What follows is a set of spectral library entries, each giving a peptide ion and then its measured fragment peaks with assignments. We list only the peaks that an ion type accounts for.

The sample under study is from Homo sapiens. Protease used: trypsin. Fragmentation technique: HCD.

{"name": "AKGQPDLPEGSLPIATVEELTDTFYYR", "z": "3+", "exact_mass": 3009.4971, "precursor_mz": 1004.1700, "peak_list": [
  {"x": 101.072, "I": 9, "annotation": "imm(Q)"},
  {"x": 102.056, "I": 6, "annotation": "imm(E)"},
  {"x": 120.081, "I": 38, "annotation": "imm(F)"},
  {"x": 136.076, "I": 43, "annotation": "imm(Y)"},
  {"x": 158.093, "I": 9, "annotation": "y1-NH3"},
  {"x": 173.129, "I": 24, "annotation": "internal SL-CO"},
  {"x": 175.120, "I": 50, "annotation": "y1"},
  {"x": 183.150, "I": 100, "annotation": "internal LP-CO"},
  {"x": 186.088, "I": 6, "annotation": "internal GQ"},
  {"x": 187.144, "I": 7, "annotation": "internal LT-CO"},
  {"x": 197.129, "I": 8, "annotation": "internal LT-H2O"},
  {"x": 199.108, "I": 12, "annotation": "internal PE-CO"},
  {"x": 200.140, "I": 8, "annotation": "b2"},
  {"x": 201.124, "I": 28, "annotation": "internal SL"},
  {"x": 211.145, "I": 43, "annotation": "internal LP"},
  {"x": 213.088, "I": 24, "annotation": "internal PD"},
  {"x": 215.140, "I": 9, "annotation": "internal LT"},
  {"x": 227.103, "I": 24, "annotation": "internal PE"},
  {"x": 229.119, "I": 11, "annotation": "internal DL"},
  {"x": 282.181, "I": 35, "annotation": "internal PIA"},
  {"x": 284.124, "I": 35, "annotation": "internal PEG"},
  {"x": 326.172, "I": 22, "annotation": "internal PDL"},
  {"x": 338.183, "I": 13, "annotation": "y2"},
  {"x": 364.150, "I": 6, "annotation": "internal DTF"},
  {"x": 371.157, "I": 10, "annotation": "internal PEGS"},
  {"x": 383.230, "I": 8, "annotation": "internal PIAT"},
  {"x": 385.221, "I": 23, "annotation": "b4"},
  {"x": 423.226, "I": 7, "annotation": "internal PDLP"},
  {"x": 484.238, "I": 14, "annotation": "internal PEGSL"},
  {"x": 501.245, "I": 27, "annotation": "y3"},
  {"x": 597.312, "I": 10, "annotation": "b12++"},
  {"x": 648.317, "I": 25, "annotation": "y4"},
  {"x": 710.382, "I": 29, "annotation": "b7"},
  {"x": 749.362, "I": 77, "annotation": "y5"},
  {"x": 864.389, "I": 42, "annotation": "y6"},
  {"x": 965.441, "I": 72, "annotation": "y7"},
  {"x": 1078.520, "I": 41, "annotation": "y8"},
  {"x": 1175.602, "I": 13, "annotation": "b12-H2O"},
  {"x": 1189.559, "I": 7, "annotation": "y9-H2O"},
  {"x": 1193.610, "I": 35, "annotation": "b12"},
  {"x": 1207.569, "I": 39, "annotation": "y9"},
  {"x": 1318.595, "I": 11, "annotation": "y10-H2O"},
  {"x": 1336.606, "I": 70, "annotation": "y10"}
]}
ID confidence: 99%